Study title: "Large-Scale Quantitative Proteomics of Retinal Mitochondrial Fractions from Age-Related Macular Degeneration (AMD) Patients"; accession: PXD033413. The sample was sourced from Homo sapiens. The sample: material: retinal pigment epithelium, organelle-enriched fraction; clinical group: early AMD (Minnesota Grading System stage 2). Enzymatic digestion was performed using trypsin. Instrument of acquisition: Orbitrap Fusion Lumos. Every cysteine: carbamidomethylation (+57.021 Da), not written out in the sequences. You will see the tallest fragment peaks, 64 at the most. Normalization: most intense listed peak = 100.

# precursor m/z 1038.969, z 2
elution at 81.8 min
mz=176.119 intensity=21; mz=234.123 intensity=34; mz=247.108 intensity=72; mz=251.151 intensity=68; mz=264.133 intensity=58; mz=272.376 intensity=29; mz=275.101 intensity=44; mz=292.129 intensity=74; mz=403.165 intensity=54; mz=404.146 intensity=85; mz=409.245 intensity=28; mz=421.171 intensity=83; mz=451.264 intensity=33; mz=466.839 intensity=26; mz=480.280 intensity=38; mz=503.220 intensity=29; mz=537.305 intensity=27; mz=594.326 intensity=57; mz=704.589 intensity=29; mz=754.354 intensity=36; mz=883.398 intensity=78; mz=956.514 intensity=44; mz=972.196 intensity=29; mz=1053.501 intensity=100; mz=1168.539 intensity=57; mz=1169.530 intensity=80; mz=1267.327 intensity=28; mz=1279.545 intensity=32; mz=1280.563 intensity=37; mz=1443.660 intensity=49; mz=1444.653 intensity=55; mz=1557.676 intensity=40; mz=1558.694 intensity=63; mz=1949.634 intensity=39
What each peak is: 883.398 is y8, 1053.501 is y10, 1168.539 is y11, 1443.660 is y13, 292.129 is b2, 421.171 is b3, 275.101 is b2-NH3, 403.165 is b3-H2O, 404.146 is b3-NH3, 503.220 is b4-NH3, 264.133 is a2, 1444.653 is y13 isotope
Assignment: QYEVNFQDGIDCGGAYIK
Est. probability: 90%
Alternatives: none
PTMs: only the fixed ones | Formula: C91H133N23O31S | Calculated mass: 2075.9259 Da | Cleavages seen: 6 of 17 | Observed mass: 2075.923 Da | Peptide ends: one end was not made by the enzyme | Residues whose order the peaks leave open: Q1-Y2, V4-N5, F6-Q7, G9-I10, D11-K18